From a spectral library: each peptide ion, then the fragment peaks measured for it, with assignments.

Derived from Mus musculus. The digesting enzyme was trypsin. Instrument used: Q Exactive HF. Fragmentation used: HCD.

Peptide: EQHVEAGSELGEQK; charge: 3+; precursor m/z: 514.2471
461.236	999 y4
129.103	916 y1-H2O
574.322	458 y5
258.145	426 y2-NH3
147.113	412 y1
275.172	360 y2
130.086	348 y1-NH3
377.158	339 b3-H2O
395.168	330 b3
129.066	320 int(AG)
175.119	317
476.225	282 b4-H2O
605.271	270 b5-H2O
136.076	268
187.072	263 int(GE)
130.050	249
257.162	229 y2-H2O
448.231	204
240.135	179
155.082	177
476.286	177
199.071	174 int(SE-H2O)
217.083	167 int(SE)
159.076	161 int(GE-CO)
623.278	157 b5
703.363	155 y6
733.325	154 b7-H2O
315.129	153 int(GEQ)
147.076	152
466.197	152
197.128	151
494.234	141 b4
386.202	130 y3-H2O
369.180	129
120.081	128
201.124	126
237.135	123 int(HV)
173.093	122
226.119	113
Confidence in the match: high, 99%

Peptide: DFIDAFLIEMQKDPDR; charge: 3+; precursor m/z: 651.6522
235.108	999 a2
120.081	630 immonium F
387.199	624 y3
136.076	380
263.102	254 b2
175.119	238 y1
334.140	217 int(DAF)
1018.461	168 y8
166.086	144
326.171	133
175.087	116
447.224	109 int(FIDA)
1131.550	106 y9
439.254	101
329.150	99
889.418	98 y7
229.118	94 int(ID)
300.155	94 int(IDA)
173.129	93
233.165	81 int(FI-CO)
227.102	74
552.341	72
201.124	65 int(ID-CO)
502.226	64 y4
289.119	63
789.383	62 y13²⁺
261.160	59 int(FI)
217.098	58
758.383	51 y6
130.065	49
630.319	48 y5
199.181	48 int(LI-CO)
191.118	46 int(AF-CO)
219.113	43 int(AF)
419.231	42
524.346	42
566.280	39 y9²⁺
332.197	39 int(AFL)
171.113	36
696.349	36 y11²⁺
187.072	35 int(DA)
1244.622	35 y10
330.149	35
425.239	34
538.327	34
243.133	33 int(IE)
227.176	33 int(LI)
190.086	31
129.102	31
622.818	30 y10²⁺
143.118	30
172.076	30
183.113	29
159.076	28 int(DA-CO)
215.139	28 int(IE-CO)
326.243	26
376.186	26 b3
201.087	26
1191.570	26
846.428	25
411.260	25
560.309	25
302.098	24
316.151	24
Confidence in the match: high, 99%

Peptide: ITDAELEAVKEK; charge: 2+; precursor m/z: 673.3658
187.144	999 a2
129.102	872 y1-H2O
215.139	777 b2
1131.590	587 y10
404.251	521 y3
142.123	506
816.484	476 y7
136.076	377
703.401	376 y6
574.357	329 y5
312.155	322 b3-H2O
258.145	305 y2-H2O
945.524	304 y8
217.082	303 int(TD)
175.119	291
330.166	286 b3
147.113	283 y1
288.119	269 int(TDA)
243.133	267 int(EL)
276.156	267 y2
1232.638	262 y11
616.822	260 y11²⁺
503.319	259 y4
314.173	255 int(AEL)
1016.561	252 y9
197.129	248 b2-H2O
316.115	231 int(DAE)
417.162	215 int(TDAE)
240.134	195
201.086	195 int(AE)
347.172	193
130.087	189 y1-NH3
120.081	185
226.119	185
566.296	178 y10²⁺
147.077	176
159.076	174 int(DA-CO)
629.277	169
428.254	167
230.114	167
375.166	165
156.077	165
187.072	159 int(DA)
344.179	158
410.242	153
530.246	143 b5
508.783	141 y9²⁺
386.244	133 y3-H2O
401.202	128 b4
201.123	127
228.135	124
171.113	122 int(AV)
270.181	119
223.108	117
189.087	116 int(TD-CO)
216.098	115
212.103	114
211.144	113
365.181	112
173.129	112
235.145	112
157.134	109
242.150	108
429.198	107 int(DAEL)
Confidence in the match: high, 99%

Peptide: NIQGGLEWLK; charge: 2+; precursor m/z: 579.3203
200.140	999 a2
120.081	408
159.092	359 immonium W
201.123	309
302.114	280
129.102	213 y1-H2O
183.113	205
233.165	188
155.118	186
228.134	186 b2
229.118	184
136.076	183
913.482	179 y8-NH3
147.113	165 y1
802.447	162 y7
830.346	153
175.119	146
446.277	136 y3
141.102	131
243.133	126
143.118	125
219.113	113
260.197	110 y2
130.086	108 y1-NH3
319.140	108
173.129	98
468.210	98
464.246	97
261.160	93
311.172	81
133.061	79
339.165	72 b3-NH3
829.342	71
130.065	68
187.108	67
199.181	66
929.413	65
448.258	64
456.751	60 y8-H2O²⁺
683.421	59
191.118	57
130.050	57
575.321	57 y4
356.192	56 b3
187.144	54
171.113	54
1014.502	53
912.503	53
285.088	52
930.490	52
227.175	52
654.288	51
197.129	51
484.324	49
215.139	49
170.060	48
186.087	47
302.149	46
357.175	46 int(GGLE)
157.133	44
1042.496	43
183.149	43
300.170	42
159.077	41
Confidence in the match: high, 99%

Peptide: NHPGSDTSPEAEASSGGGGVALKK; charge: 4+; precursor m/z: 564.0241
136.076	999
129.102	880 y1-H2O
252.110	415 b2
227.103	373
189.087	324
147.113	295 y1
910.427	285
747.358	279
217.083	241
201.087	233
199.108	225
147.076	223
130.086	218 y1-NH3
173.092	195
250.118	190
130.050	190
235.083	181 b2-NH3
187.107	173
175.119	168
251.149	167
260.197	163
786.485	161 y9
298.140	158 int(PEA)
171.076	156
691.279	155 b7-H2O
459.327	155 y4
729.882	154 y16²⁺ M+1
778.313	150 b8-H2O
729.383	150 y16²⁺
275.208	139 y2
873.518	138 y10
120.081	134
427.182	133 int(PEAE)
960.549	132 y11
486.592	128 y16³⁺
155.082	128
393.747	122 y9²⁺
201.123	122
632.328	110
156.077	109
173.128	109
455.714	106
440.177	105
796.314	98
498.220	97 int(PEAEA)
357.142	96 int(PGSD)
848.397	96
709.290	94 b7
517.309	94
527.209	89
242.186	87
389.660	87 b8-H2O²⁺
876.522	85
310.139	83
199.071	83
608.242	82 b6
272.124	80 int(AEA)
886.496	80
183.076	79
616.836	77 y14²⁺ M+1
1031.585	76 y12
365.234	76 y8²⁺
389.245	75
616.333	75 y14²⁺
Confidence in the match: high, 99%